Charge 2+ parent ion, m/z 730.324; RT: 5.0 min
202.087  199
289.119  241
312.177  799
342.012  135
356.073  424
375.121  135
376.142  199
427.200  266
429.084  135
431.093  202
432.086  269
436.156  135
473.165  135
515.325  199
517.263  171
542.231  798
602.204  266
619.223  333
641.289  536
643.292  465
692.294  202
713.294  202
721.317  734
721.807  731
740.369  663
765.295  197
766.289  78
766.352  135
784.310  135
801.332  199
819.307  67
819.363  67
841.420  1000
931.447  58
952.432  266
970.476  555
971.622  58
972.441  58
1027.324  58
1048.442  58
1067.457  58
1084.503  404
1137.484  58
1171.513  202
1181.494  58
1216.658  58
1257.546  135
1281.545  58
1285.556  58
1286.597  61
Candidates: {"SSNSNETVVDDHR": "99%"}
PTMs: none
Theoretical neutral mass: 1458.6335 Da
Share of listed intensity explained: 71%
Cleavages seen: 10 of 12
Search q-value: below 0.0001
Fragment annotation:
202.087  199 "n/a"
289.119  241 "b3"
312.177  799 "y2"
342.012  135 "n/a"
356.073  424 "n/a"
375.121  135 "n/a"
376.142  199 "b4"
427.200  266 "y3"
429.084  135 "n/a"
431.093  202 "n/a"
432.086  269 "n/a"
436.156  135 "n/a"
473.165  135 "b5-NH3"
515.325  199 "n/a"
517.263  171 "n/a"
542.231  798 "y4"
602.204  266 "b6-NH3"
619.223  333 "b6"
641.289  536 "y5"
643.292  465 "y11^2"
692.294  202 "n/a"
713.294  202 "n/a"
721.317  734 "parent-H2O^2"
721.807  731 "parent-NH3^2"
740.369  663 "y6"
765.295  197 "n/a"
766.289  78 "n/a"
766.352  135 "n/a"
784.310  135 "n/a"
801.332  199 "b8-H2O"
819.307  67 "n/a"
819.363  67 "b8"
841.420  1000 "y7"
931.447  58 "n/a"
952.432  266 "y8-H2O"
970.476  555 "y8"
971.622  58 "n/a"
972.441  58 "n/a"
1027.324  58 "n/a"
1048.442  58 "n/a"
1067.457  58 "y9-NH3"
1084.503  404 "y9"
1137.484  58 "n/a"
1171.513  202 "y10"
1181.494  58 "n/a"
1216.658  58 "n/a"
1257.546  135 "n/a"
1281.545  58 "n/a"
1285.556  58 "y11"
1286.597  61 "n/a"

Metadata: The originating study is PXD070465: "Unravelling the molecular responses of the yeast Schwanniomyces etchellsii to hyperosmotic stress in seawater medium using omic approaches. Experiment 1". Conditions of this sample: organism: Schwanniomyces etchellsii; strain: CECT 11406; material: yeast cells. Protein cleavage by trypsin. Data acquired on TripleTOF 6600+.